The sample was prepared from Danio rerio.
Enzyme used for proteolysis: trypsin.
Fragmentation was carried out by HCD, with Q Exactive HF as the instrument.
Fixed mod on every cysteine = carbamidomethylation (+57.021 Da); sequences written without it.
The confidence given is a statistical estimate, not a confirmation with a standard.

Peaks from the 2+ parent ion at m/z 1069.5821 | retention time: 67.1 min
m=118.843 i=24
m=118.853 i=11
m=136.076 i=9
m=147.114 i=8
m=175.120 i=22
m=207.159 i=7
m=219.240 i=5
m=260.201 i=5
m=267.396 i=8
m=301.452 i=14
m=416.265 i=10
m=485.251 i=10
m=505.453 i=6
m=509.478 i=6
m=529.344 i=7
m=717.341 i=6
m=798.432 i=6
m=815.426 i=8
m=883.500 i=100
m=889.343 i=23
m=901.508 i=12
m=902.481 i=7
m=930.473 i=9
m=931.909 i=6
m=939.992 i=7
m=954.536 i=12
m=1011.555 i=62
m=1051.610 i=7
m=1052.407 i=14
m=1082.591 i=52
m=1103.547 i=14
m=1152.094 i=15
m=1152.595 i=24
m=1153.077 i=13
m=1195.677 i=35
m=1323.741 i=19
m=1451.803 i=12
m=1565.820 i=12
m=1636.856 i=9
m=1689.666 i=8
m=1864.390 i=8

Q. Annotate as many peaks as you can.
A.
m/z 175.120: y1 +R
m/z 416.265: y3 +LQ
m/z 529.344: y4 +L
m/z 883.500: y7 +PEQ
m/z 954.536: y8 +A
m/z 1011.555: y9 +G
m/z 1082.591: y10 +A
m/z 1195.677: y11 +L
m/z 1323.741: y12 +Q
m/z 1451.803: y13 +Q
m/z 1565.820: y14 +N
m/z 1636.856: y15 +A
m/z 815.426: b8

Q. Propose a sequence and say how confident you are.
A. VTLTSANQQLAGAPEQLLQR [99%]

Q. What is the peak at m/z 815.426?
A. m/z 815.426: b8, the first 8 residues (VTLTSANQ), charge 1+.

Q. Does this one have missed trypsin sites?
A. There are none.